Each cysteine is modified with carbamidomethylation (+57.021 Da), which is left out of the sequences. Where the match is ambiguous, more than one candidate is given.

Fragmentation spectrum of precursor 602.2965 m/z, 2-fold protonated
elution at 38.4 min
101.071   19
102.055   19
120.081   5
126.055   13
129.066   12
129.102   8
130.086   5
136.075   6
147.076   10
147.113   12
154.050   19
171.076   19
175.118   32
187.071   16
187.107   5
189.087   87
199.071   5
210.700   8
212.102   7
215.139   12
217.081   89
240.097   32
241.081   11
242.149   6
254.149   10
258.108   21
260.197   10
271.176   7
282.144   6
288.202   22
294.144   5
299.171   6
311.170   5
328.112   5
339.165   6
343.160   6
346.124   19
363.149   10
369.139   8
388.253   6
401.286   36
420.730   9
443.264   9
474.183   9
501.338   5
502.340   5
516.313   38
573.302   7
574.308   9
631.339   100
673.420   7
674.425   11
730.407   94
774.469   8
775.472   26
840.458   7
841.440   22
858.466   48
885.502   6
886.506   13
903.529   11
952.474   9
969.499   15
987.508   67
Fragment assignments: 101.07 imm. Q, 102.06 imm. E, 175.12 y1+, 189.09 a2+, 199.07 b2-H2O+, 217.08 b2+, 240.10 internal-EQ-H2O, 258.11 internal-EQ, 271.18 y2-NH3+, 288.20 y2+, 328.11 b3-H2O+, 343.16 internal-QVD, 346.12 b3+, 401.29 y3+, 420.73 y7-H2O++, 474.18 b4+, 516.31 y4+, 631.34 y5+, 730.41 y6+, 840.46 y7-H2O+, 841.44 y7-NH3+, 858.47 y7+, 969.50 y8-H2O+, 987.51 y8+
Plausible peptides:
1. SEEQVDDILR [near certain]
Formula: C49H82N14O21
Calculated monoisotopic mass: 1202.5779 Da
Mass error: +0.5 ppm
Intensity explained: 68%
Cleavages seen: 8 of 9
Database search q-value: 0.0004
Peptide ends: one end was not made by the enzyme

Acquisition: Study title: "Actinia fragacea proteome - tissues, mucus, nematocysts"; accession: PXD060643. The sample was prepared from Actinia fragacea. Experimental condition: extract: SDT buffer protein extract, trypsin digest. Digestion protease: trypsin. The instrument was Q Exactive HF.